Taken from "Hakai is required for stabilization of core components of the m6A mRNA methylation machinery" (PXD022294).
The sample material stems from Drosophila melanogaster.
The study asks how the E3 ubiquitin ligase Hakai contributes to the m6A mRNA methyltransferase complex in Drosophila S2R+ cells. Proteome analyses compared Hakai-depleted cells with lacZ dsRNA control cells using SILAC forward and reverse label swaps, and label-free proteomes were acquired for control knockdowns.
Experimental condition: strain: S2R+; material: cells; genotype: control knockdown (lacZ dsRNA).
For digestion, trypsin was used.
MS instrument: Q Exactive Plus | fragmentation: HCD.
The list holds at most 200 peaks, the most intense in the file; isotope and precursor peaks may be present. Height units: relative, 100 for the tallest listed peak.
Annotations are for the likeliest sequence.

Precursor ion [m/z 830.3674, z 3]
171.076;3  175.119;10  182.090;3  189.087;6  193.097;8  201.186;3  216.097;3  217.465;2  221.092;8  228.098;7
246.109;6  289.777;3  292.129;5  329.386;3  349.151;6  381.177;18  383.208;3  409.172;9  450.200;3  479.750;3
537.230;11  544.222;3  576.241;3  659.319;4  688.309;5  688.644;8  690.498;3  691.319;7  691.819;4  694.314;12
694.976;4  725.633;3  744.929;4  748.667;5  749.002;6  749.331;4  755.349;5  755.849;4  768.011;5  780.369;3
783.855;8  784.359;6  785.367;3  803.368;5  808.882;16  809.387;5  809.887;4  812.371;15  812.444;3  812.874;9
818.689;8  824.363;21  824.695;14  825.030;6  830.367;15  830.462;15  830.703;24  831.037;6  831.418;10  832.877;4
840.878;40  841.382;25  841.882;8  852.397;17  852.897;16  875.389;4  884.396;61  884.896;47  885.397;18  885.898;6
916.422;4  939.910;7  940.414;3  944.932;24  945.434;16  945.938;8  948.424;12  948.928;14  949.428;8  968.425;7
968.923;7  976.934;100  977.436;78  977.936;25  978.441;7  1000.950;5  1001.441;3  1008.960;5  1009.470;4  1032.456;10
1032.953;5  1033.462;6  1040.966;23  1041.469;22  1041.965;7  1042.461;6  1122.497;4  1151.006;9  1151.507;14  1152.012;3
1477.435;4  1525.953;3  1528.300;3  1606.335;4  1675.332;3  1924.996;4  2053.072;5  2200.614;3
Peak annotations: 175.119 y1 +R, 691.319 y13^2+, 755.349 y15^2+ +GA, 783.855 y16^2+ +G, 812.371 y17^2+ +G, 840.878 y18^2+ +G, 884.396 y19^2+ +S, 948.424 y20^2+ +Q, 976.934 y21^2+ +G, 1040.966 y22^2+ +Q, 1122.497 y23^2+ +Y, 748.667 y23^3+, 1151.006 y24^2+ +G, 189.087 b2 +ST, 246.109 b3 +G, 409.172 b4 +Y, 537.230 b5 +Q, 659.319 y13-CH4SO^2+, 780.369 y17-CH4SO^2+, 803.368 y17-H2O^2+, 808.882 y18-CH4SO^2+, 852.397 y19-CH4SO^2+, 875.389 y19-H2O^2+, 916.422 y20-CH4SO^2+, 939.910 y20-NH3^2+, 944.932 y21-CH4SO^2+, 968.425 y21-NH3^2+, 1008.960 y22-CH4SO^2+, 1032.456 y22-NH3^2+, 171.076 b2-H2O, 228.098 b3-H2O, 576.241 b6-H2O, 381.177 a4, 824.363 p-H2O^3+, 830.367 p^3+, 193.097 internal GY-CO, 216.097 internal QS, 221.092 internal GY, 292.129 internal YQ, 349.151 internal GYQ, 450.200 internal TGYQ, 691.819 y13^2+ isotope, 749.002 y23^3+ isotope, 749.331 y23^3+ 2nd isotope, 755.849 y15^2+ isotope, 784.359 y16^2+ isotope, 809.387 y18-CH4SO^2+ isotope, 809.887 y18-CH4SO^2+ 2nd isotope, 812.874 y17^2+ isotope, 824.695 p-H2O^3+ isotope, 825.030 p-H2O^3+ 2nd isotope, 830.703 p^3+ isotope, 831.037 p^3+ 2nd isotope, 841.382 y18^2+ isotope, 841.882 y18^2+ 2nd isotope, 852.897 y19-CH4SO^2+ isotope, 884.896 y19^2+ isotope, 885.397 y19^2+ 2nd isotope, 885.898 y19^2+ 3rd isotope, 940.414 y20-NH3^2+ isotope, 945.434 y21-CH4SO^2+ isotope, 945.938 y21-CH4SO^2+ 2nd isotope, 948.928 y20^2+ isotope, 949.428 y20^2+ 2nd isotope, 968.923 y21-NH3^2+ isotope, 977.436 y21^2+ isotope, 977.936 y21^2+ 2nd isotope, 978.441 y21^2+ 3rd isotope, 1009.470 y22-CH4SO^2+ isotope, 1032.953 y22-NH3^2+ isotope, 1033.462 y22-NH3^2+ 2nd isotope, 1041.469 y22^2+ isotope, 1041.965 y22^2+ 2nd isotope, 1042.461 y22^2+ 3rd isotope, 1151.507 y24^2+ isotope, 1152.012 y24^2+ 2nd isotope
Best candidate: STGYQGQSGGGGAGGM[Oxidation]YGASRPAQDR
Certainty: probable
Other contenders: n/a
PTMs: oxidation on M16
Formula: C99H153N35O39S
Precursor error: +0.7 ppm
Share of listed intensity explained: 87%
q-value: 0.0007
Species: Drosophila melanogaster
Stretches of unproven order: S1-T2, G12-A13, G14-D25